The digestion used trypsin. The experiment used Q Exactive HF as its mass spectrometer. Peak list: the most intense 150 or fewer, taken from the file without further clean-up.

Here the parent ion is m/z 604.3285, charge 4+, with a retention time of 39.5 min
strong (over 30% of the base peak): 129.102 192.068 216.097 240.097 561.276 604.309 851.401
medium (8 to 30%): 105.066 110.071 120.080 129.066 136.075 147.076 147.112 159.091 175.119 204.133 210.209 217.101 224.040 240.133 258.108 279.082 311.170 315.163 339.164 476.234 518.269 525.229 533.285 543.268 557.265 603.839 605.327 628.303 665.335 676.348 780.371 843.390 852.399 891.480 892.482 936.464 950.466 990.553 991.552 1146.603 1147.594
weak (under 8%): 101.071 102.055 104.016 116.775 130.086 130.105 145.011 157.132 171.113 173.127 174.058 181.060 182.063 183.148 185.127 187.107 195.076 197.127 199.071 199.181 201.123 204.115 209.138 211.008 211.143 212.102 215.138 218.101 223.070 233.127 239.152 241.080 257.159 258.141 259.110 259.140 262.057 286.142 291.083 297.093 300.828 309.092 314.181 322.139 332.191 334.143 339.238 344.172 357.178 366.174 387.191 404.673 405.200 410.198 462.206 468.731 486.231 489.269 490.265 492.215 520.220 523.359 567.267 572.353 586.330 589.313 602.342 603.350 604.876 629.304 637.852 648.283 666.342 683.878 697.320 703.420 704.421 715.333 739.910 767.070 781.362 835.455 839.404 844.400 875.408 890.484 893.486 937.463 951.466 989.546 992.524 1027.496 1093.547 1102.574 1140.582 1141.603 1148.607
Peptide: VRDDAASQLAIKPLPYSLAEEK (99%)
Formula: C107H176N28O35; Precursor error: -0.2 ppm; Explained intensity: 20%; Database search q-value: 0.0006; Neutral mass: 2413.285 Da; Order taken from the database: V1-D4, L9-I11, P13-L14
Fragment matches:
| m/z | ion |
|---|---|
| 101.071 | immonium Q |
| 102.055 | immonium E |
| 120.080 | b2-17^2 |
| 129.102 | y1-18 |
| 130.086 | y1-17 |
| 130.105 | y1-18 M+1 |
| 136.075 | immonium Y |
| 147.112 | y1 |
| 239.152 | b2-17 |
| 258.141 | y2-18 |
| 387.191 | y3-18 |
| 405.200 | y3 |
| 468.731 | y8^2 |
| 476.234 | y4 |
| 486.231 | b4 |
| 557.265 | b5 |
| 589.313 | y5 |
| 628.303 | b6 |
| 629.304 | b6 M+1 |
| 637.852 | y11^2 |
| 676.348 | y6 |
| 697.320 | b7-18 |
| 715.333 | b7 |
| 739.910 | b14^2 |
| 839.404 | y7 |
| 843.390 | b8 |
| 844.400 | b8 M+1 |
| 936.464 | y8 |
| 937.463 | y8 M+1 |
| 1146.603 | y10 |